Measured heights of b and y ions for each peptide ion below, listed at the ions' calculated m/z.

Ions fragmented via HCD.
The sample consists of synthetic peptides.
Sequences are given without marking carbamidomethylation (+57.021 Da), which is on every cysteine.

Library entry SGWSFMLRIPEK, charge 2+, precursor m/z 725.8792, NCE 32
```
> (147.11 41) y1
> (276.16 4) y2
> (331.14 26) b3
> (373.21 55) y3
> (418.17 8) b4
> (560.81 10) y9^2+
> (642.39 28) y5
> (653.85 16) y10^2+
> (682.36 9) y11^2+
> (755.48 35) y6
> (886.52 52) y7
> (965.47 50) b8
> (1033.59 50) y8
> (1078.55 30) b9
> (1120.62 100) y9
> (1304.65 17) b11
```

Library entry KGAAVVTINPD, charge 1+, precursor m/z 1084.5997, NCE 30
```
> (231.10 11) y2
> (328.20 13) b4
> (427.27 53) b5
> (526.33 87) b6
> (627.38 44) b7
> (740.47 77) b8
> (854.51 100) b9
```

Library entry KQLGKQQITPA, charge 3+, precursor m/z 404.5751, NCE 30
```
> (187.11 100) y2
> (257.16 6) b2
> (342.21 3) b6^2+
> (370.24 15) b3
> (406.24 14) b7^2+
> (427.27 6) b4
> (462.78 7) b8^2+
> (513.31 8) b9^2+
```

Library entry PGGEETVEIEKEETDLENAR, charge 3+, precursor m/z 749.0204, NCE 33
```
> (155.08 80) b2
> (175.12 60) y1
> (212.10 48) b3
> (245.12 10) y4^2+
> (341.15 64) b4
> (360.20 33) y3
> (470.19 36) b5
> (489.24 38) y4
> (571.24 24) b6
> (602.33 100) y5
> (602.79 52) y10^2+
> (649.81 20) b12^2+
> (667.32 35) y11^2+
> (670.30 30) b7
> (717.35 53) y6
> (723.86 16) y12^2+
> (788.38 37) y13^2+
> (799.35 57) b8
> (818.40 80) y7
> (822.37 19) b15^2+
> (837.91 34) y14^2+
> (888.44 42) y15^2+
> (912.43 18) b9
> (947.44 93) y8
> (1017.48 21) y17^2+
> (1041.47 31) b10
> (1045.99 29) y18^2+
> (1074.50 96) y19^2+
> (1076.49 98) y9
> (1204.58 44) y10
> (1333.62 40) y11
```

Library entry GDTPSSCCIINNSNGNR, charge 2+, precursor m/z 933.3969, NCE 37
```
> (173.06 7) b2
> (175.12 30) y1
> (274.10 9) b3
> (346.18 21) y3
> (460.23 17) y4
> (547.26 38) y5
> (661.29 40) y11^2+
> (661.30 40) y6
> (775.34 100) y7
> (796.85 4) y14^2+
> (888.43 92) y8
> (1001.51 42) y9
> (1161.54 48) y10
> (1321.57 29) y11
> (1408.61 30) y12
> (1495.64 24) y13
> (1592.69 10) y14
```

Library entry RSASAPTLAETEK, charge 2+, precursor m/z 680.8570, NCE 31
```
> (147.11 55) y1
> (276.16 30) y2
> (377.20 62) y3
> (392.72 17) b8^2+
> (402.21 4) b4
> (428.24 47) b9^2+
> (473.25 24) b5
> (492.76 16) b10^2+
> (506.25 21) y4
> (543.28 14) b11^2+
> (577.28 29) y5
> (671.35 39) b7
> (784.43 54) b8
> (855.47 59) b9
> (888.47 17) y8
> (984.51 100) b10
> (1085.56 39) b11
> (1204.61 6) y12
> (1214.60 58) b12
```

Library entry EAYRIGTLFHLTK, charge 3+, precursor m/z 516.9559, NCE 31
```
> (147.11 57) y1
> (248.16 28) y2
> (249.66 27) y4^2+
> (323.19 36) y5^2+
> (361.24 35) y3
> (379.73 24) y6^2+
> (458.77 7) y8^2+
> (498.30 63) y4
> (593.36 12) y10^2+
> (594.81 11) b10^2+
> (633.34 8) b5
> (645.37 100) y5
> (651.35 7) b11^2+
> (674.89 65) y11^2+
> (701.88 15) b12^2+
> (710.41 41) y12^2+
> (758.46 30) y6
> (791.40 12) b7
> (859.50 14) y7
> (904.49 19) b8
> (916.53 16) y8
> (1051.56 10) b9
```

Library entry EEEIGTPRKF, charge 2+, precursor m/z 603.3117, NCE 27
```
> (166.09 1) y1
> (259.09 18) b2
> (294.18 1) y2
> (353.21 2) y6^2+
> (388.14 36) b3
> (409.75 9) y7^2+
> (450.28 1) y3
> (474.27 18) y8^2+
> (501.22 3) b4
> (520.77 6) b9^2+
> (538.79 10) y9^2+
> (547.34 34) y4
> (558.24 2) b5
> (648.38 13) y5
> (659.29 2) b6
> (705.40 100) y6
> (818.49 31) y7
> (912.44 1) b8
> (947.53 22) y8
> (1040.54 1) b9
> (1076.57 1) y9
```

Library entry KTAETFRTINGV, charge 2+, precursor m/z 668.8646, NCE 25
```
> (175.11 7) y2
> (230.15 29) b2
> (289.15 20) y3
> (301.19 5) b3
> (402.23 5) y4
> (430.23 17) b4
> (503.28 3) y5
> (524.79 14) b9^2+
> (531.28 6) b5
> (581.81 68) b10^2+
> (604.82 5) y11^2+
> (610.33 29) b11^2+
> (659.38 14) y6
> (678.35 5) b6
> (806.45 22) y7
> (834.45 7) b7
> (907.50 43) y8
> (935.49 5) b8
> (1036.54 23) y9
> (1048.58 20) b9
> (1107.58 83) y10
> (1208.63 100) y11
```

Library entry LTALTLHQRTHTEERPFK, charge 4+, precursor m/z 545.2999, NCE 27
```
> (147.11 1) y1
> (183.12 1) y4^3+
> (215.14 12) b2
> (274.17 1) y4^2+
> (286.18 1) b3
> (338.69 1) y5^2+
> (399.26 1) b4
> (453.74 1) y7^2+
> (476.92 1) y11^3+
> (500.31 1) b5
> (522.60 3) y12^3+
> (544.62 1) b14^3+
> (547.34 1) y4
> (560.30 3) y13^3+
> (593.98 14) y14^3+
> (631.67 16) y15^3+
> (650.84 1) y10^2+
> (655.35 100) y16^3+
> (676.38 1) y5
> (678.03 1) b17^3+
> (689.04 63) y17^3+
> (714.87 3) y11^2+
> (783.40 4) y12^2+
> (805.42 1) y6
> (839.94 2) y13^2+
> (890.47 5) y14^2+
> (906.47 1) y7
> (947.01 1) y15^2+
```

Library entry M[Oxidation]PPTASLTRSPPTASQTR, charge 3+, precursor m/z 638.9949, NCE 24
```
> (175.12 1) y1
> (245.10 10) b2
> (342.15 1) b3
> (429.23 10) y8^2+
> (443.20 1) b4
> (472.74 1) y9^2+
> (486.25 1) b9^2+
> (514.23 2) b5
> (529.77 5) b10^2+
> (550.79 1) y10^2+
> (578.29 3) b11^2+
> (601.32 3) y11^2+
> (657.86 5) y12^2+
> (663.34 1) y6
> (701.38 14) y13^2+
> (736.89 15) y14^2+
> (760.39 7) y7
> (787.42 12) y15^2+
> (835.94 100) y16^2+
> (857.45 4) y8
> (884.47 14) y17^2+
> (944.48 1) y9
> (1058.53 2) b10
```

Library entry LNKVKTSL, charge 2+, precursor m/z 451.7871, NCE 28
```
> (132.10 13) y1
> (219.13 20) y2
> (228.13 38) b2
> (320.18 9) y3
> (338.22 21) y6^2+
> (342.72 3) b6^2+
> (356.23 7) b3
> (386.24 12) b7^2+
> (395.25 100) y7^2+
> (448.28 34) y4
> (455.30 17) b4
> (547.34 60) y5
> (583.39 5) b5
> (675.44 89) y6
> (684.44 9) b6
> (771.47 9) b7
> (789.48 45) y7
```

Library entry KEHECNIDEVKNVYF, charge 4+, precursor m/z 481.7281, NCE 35
```
> (166.09 100) y1
> (258.14 2) b2
> (262.63 1) b4^2+
> (329.15 5) y2
> (342.64 4) b5^2+
> (395.20 5) b3
> (399.66 17) b6^2+
> (456.21 9) b7^2+
> (499.56 4) b12^3+
> (513.72 13) b8^2+
> (524.25 4) b4
> (532.59 1) b13^3+
> (578.24 13) b9^2+
> (627.77 5) b10^2+
> (670.36 1) y5
> (684.28 2) b5
> (691.82 3) b11^2+
> (748.84 9) b12^2+
> (769.42 1) y6
> (798.32 8) b6
> (911.40 2) b7
> (1026.43 2) b8
> (1155.47 3) b9
> (1254.54 4) b10
```

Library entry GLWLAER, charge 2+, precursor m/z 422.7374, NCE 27
```
> (171.11 15) b2
> (175.12 12) y1
> (304.16 9) y2
> (337.68 17) y5^2+
> (357.19 16) b3
> (375.20 72) y3
> (470.28 3) b4
> (488.28 95) y4
> (674.36 100) y5
```